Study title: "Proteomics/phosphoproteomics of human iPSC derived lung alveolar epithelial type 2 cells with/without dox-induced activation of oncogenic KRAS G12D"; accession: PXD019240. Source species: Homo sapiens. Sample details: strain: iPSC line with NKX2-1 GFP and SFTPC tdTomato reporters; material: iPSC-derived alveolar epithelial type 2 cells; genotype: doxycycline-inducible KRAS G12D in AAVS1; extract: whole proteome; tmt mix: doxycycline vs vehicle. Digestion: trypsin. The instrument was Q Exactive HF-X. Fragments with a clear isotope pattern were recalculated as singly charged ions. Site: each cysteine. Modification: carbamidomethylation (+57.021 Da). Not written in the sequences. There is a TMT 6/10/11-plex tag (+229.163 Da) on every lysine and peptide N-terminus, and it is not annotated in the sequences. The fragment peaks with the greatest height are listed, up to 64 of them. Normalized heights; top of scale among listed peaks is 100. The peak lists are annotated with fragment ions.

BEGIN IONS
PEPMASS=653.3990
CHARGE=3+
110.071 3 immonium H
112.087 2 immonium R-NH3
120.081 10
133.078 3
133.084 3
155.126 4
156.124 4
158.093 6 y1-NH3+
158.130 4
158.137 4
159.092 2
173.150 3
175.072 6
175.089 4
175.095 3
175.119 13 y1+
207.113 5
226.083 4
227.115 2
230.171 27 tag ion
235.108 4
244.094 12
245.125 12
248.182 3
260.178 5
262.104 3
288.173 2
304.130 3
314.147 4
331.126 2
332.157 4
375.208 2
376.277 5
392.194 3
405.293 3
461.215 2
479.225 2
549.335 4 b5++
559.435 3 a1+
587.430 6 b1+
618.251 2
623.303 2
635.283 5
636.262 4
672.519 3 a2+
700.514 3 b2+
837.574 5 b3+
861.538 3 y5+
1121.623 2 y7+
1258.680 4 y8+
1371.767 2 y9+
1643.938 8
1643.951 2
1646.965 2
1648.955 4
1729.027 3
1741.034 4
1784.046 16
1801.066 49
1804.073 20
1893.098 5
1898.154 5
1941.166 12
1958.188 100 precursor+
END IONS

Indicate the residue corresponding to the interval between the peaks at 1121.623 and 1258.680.
The residue matching the gap of 137.057 is histidine (H), residue mass 137.059.

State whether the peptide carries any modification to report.
None.

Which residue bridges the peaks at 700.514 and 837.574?
The observed gap, 137.060, agrees with the residue mass of histidine (H), 137.059.

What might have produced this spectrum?
KLHMELKSER
Est. probability: 0.99

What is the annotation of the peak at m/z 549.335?
The peak at m/z 549.335 is b5++: the first 5 residues (KLHME), charge 2+.

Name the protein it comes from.
Rho-associated protein kinase 2 (ROCK2, O75116), residues 1065 to 1074.